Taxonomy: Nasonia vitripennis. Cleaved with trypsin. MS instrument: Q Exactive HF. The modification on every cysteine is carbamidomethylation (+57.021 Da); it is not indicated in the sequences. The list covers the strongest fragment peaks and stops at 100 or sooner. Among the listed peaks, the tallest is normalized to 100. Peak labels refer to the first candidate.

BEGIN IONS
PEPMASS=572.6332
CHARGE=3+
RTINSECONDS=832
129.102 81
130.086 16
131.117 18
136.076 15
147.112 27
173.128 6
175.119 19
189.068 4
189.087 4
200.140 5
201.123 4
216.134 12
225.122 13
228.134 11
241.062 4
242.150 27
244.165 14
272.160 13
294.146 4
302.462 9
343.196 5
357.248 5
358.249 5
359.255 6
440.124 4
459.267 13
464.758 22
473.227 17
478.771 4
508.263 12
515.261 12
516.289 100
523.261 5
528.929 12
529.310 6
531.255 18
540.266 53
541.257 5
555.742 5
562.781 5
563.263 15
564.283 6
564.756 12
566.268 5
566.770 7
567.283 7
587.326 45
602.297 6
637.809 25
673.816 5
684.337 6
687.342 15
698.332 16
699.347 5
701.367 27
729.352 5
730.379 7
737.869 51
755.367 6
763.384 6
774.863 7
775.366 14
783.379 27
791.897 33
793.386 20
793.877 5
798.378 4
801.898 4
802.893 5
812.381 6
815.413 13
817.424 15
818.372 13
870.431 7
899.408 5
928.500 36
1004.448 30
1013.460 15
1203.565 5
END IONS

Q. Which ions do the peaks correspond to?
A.
  129.102 y1-18
  130.086 y1-17
  147.112 y1
  225.122 b2-17
  242.150 b2
  272.160 int TVA
  343.196 b3
  529.310 y4
  566.770 y9^2+
  602.297 y10^2+
  637.809 y11^2+
  687.342 y12^2+
  698.332 b13-18^2+
  729.352 y13-17^2+
  737.869 y13^2+
  793.386 y14-17^2+
  801.898 y14^2+
  818.372 y6
  1004.448 y8
  1203.565 y10

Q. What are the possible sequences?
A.
#1 IQTVAAKGECEPERK (prob. 0.90)
Probably co-isolated: MGQRPQNSNNAGGNLR/3 at m/z 571.94, with y1 175.119, b2 189.068, y4 459.267, b4 473.227, y5 516.289, y6 587.326, y7 701.367, b7 812.381, y8 815.413, b8 899.408, b9 1013.460